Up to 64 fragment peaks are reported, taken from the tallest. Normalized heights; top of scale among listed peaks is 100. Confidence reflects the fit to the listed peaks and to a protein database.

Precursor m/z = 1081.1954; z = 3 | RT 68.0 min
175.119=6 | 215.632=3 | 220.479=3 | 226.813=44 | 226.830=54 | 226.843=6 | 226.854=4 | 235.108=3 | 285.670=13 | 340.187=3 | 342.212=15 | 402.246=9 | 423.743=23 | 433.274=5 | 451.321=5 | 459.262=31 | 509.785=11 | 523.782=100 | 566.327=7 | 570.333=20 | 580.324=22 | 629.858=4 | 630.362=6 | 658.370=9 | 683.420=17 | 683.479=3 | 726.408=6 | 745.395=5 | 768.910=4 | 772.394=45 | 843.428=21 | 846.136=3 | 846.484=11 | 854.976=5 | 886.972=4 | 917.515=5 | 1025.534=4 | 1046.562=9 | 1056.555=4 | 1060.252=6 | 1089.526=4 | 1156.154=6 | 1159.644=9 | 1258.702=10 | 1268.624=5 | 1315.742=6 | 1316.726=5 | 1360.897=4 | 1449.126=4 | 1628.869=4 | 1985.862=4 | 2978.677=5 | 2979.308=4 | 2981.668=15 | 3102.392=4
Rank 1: [+304.2071]-GAHIYAEIVGYGATSDGADM[+15.9949]VAPSGEGAVR
Estimated confidence: 90%
Lower-ranked matches: none
PTMs: a TMTpro tag on the N-terminus and oxidation on M20; Chemical formula: C133[13C]7H218N36[15N]2O48S; Calculated mass: 3240.5682 Da; Error: -1.2 ppm; Intensity explained: 63%; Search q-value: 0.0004; Neutral mass: 3240.564 Da
Peak assignments: 175.119 -> y1 +R, 402.246 -> y4 +GAV, 772.394 -> y8, 843.428 -> y9 +A, 1089.526 -> y11 +M[+15.9949]V, 433.274 -> b2 +[+304.2071]-GA, 570.333 -> b3 +H, 285.670 -> b3^2, 683.420 -> b4 +I, 342.212 -> b4^2, 846.484 -> b5 +Y, 423.743 -> b5^2, 917.515 -> b6 +A, 459.262 -> b6^2, 1046.562 -> b7 +E, 523.782 -> b7^2, 1159.644 -> b8 +I, 580.324 -> b8^2, 1258.702 -> b9 +V, 629.858 -> b9^2, 1315.742 -> b10 +G, 658.370 -> b10^2, 1025.534 -> y11-64, 1268.624 -> y14-64, 235.108 -> internal-YA

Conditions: The proteins had been digested by trypsin. Recorded on Orbitrap Fusion Lumos.